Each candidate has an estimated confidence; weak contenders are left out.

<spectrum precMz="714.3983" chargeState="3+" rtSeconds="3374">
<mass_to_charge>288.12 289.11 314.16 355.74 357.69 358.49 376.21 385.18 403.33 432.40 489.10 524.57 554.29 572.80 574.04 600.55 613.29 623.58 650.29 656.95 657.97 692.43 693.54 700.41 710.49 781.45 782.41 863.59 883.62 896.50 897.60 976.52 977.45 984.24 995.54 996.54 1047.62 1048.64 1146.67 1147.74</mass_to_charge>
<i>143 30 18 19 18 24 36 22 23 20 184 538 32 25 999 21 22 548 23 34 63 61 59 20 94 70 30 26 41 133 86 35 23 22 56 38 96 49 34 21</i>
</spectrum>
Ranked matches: {"(tmt)-NINEYLAVVDAPPLDLR": "99%"}
Cleavages seen: 12 of 16
Species: Homo sapiens
Order not shown by the fragments: N1-E4, P13-L14
Explained peaks: 288.12 is y2, 385.18 is y3-H2O, 403.33 is y3, 489.10 is b6²⁺ or y9-H2O²⁺, 524.57 is b7²⁺, 554.29 is b3-NH3, 574.04 is b8²⁺, 613.29 is y5, 623.58 is b9²⁺, 692.43 is y6-H2O, 700.41 is b4, 710.49 is y6, 781.45 is y7, 782.41 is y7 isotope, 863.59 is b5, 896.50 is y8, 897.60 is y8 isotope, 976.52 is b6, 977.45 is b6 isotope, 984.24 is b16²⁺, 995.54 is y9, 996.54 is y9 isotope, 1047.62 is b7, 1048.64 is b7 isotope, 1146.67 is b8, 1147.74 is b8 isotope

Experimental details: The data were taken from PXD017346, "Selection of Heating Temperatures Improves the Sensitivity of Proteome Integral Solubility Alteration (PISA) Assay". The sample was prepared from Homo sapiens. Sample conditions: material: cell line lysate. Proteolysis was carried out with trypsin. Recorded with CID fragmentation (instrument: Orbitrap Fusion). Fragment masses are of low resolution, good to about 0.5 m/z.